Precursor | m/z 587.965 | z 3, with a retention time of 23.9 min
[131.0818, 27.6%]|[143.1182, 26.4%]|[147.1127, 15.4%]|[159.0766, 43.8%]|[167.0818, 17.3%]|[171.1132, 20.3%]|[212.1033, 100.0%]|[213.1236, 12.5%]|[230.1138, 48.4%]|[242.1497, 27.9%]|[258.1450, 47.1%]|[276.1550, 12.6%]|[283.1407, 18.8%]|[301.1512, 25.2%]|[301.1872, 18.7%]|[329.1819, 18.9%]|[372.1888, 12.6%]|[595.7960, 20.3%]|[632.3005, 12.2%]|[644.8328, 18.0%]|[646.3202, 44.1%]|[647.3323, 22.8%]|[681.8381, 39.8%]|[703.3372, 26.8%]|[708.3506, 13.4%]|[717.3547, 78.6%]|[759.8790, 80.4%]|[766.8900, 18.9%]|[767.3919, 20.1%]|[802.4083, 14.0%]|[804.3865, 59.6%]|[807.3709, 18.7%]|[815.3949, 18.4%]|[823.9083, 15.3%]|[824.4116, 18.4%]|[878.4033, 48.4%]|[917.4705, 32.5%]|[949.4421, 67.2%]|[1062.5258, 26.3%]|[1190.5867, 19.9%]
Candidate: ASAVAATGALAAC[Carbamidomethyl]GKGEEK, 99%
Modified residues: carbamidomethylation on C13; Calculated mass: 1760.8727 Da; Explained intensity: 73%; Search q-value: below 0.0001; Protein's organism: Cupriavidus necator; Residues the ladder does not order: A1-S2, G8-A9, G14-E17
Peaks accounted for:
| m/z | ion |
|---|---|
| 131.0818 | a2 |
| 143.1182 | int AV-28 |
| 147.1127 | y1 |
| 159.0766 | b2 |
| 171.1132 | int AV |
| 212.1033 | b3-18 |
| 230.1138 | b3 |
| 242.1497 | int AVA |
| 258.1450 | y2-18 |
| 276.1550 | y2 |
| 301.1512 | int AATG |
| 301.1872 | a4 |
| 329.1819 | b4 |
| 372.1888 | int GKGE |
| 595.7960 | y12(2+) |
| 646.3202 | y13(2+) |
| 647.3323 | y6 |
| 681.8381 | y14(2+) |
| 708.3506 | y15-18(2+) |
| 717.3547 | y15(2+) |
| 766.8900 | y16(2+) |
| 767.3919 | y16(2+) M+1 |
| 802.4083 | y17(2+) |
| 807.3709 | y7 |
| 878.4033 | y8 |
| 949.4421 | y9 |
| 1062.5258 | y10 |
| 1190.5867 | y12 |

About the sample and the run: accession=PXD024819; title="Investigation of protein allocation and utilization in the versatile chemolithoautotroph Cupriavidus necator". The sample derives from Cupriavidus necator H16. The sample: strain: H16 (DSM 428); genome: GCA_000009285.2; material: whole cells; setting: chemostat steady state; medium: minimal medium, ammonium limitation (fructose carbon source); dilution rate: 0.20 per hour. Proteolysis: trypsin. The peptide ions were fragmented by HCD; the mass spectrometer was Q Exactive HF.